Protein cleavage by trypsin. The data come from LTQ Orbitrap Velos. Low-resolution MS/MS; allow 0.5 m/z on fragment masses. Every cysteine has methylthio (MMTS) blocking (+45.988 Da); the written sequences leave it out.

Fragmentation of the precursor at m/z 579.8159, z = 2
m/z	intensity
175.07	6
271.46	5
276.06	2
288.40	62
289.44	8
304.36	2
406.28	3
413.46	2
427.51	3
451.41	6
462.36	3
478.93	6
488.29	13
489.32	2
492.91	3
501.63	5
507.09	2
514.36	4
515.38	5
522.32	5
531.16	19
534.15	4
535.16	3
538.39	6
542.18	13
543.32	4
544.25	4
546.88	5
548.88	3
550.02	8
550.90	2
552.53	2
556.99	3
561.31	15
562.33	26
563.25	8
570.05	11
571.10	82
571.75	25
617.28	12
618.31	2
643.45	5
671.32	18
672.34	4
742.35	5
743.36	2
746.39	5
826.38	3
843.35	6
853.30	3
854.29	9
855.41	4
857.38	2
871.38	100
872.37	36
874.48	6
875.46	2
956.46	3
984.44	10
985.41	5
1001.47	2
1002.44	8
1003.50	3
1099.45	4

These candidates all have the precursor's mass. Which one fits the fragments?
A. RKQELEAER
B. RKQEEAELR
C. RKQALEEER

Candidate B.

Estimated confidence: high
Assigned peaks: {"y1+": 175.07, "y2+": 288.40, "y4+": 488.29, "y4+ isotope": 489.32, "b4+": 542.18, "b4+ isotope": 543.32, "precursor-H2O++": 571.10, "precursor-NH3++": 571.75, "y5+": 617.28, "y5+ isotope": 618.31, "b5+": 671.32, "b5+ isotope": 672.34, "b6+": 742.35, "b6+ isotope": 743.36, "y6+": 746.39, "a7+": 843.35, "b7-H2O+": 853.30, "b7-NH3+": 854.29, "b7-NH3+ isotope": 855.41, "y7-NH3+": 857.38, "b7+": 871.38, "b7+ isotope": 872.37, "y7+": 874.48, "y7+ isotope": 875.46, "a8+": 956.46, "b8+": 984.44, "y8+": 1002.44, "y8+ isotope": 1003.50}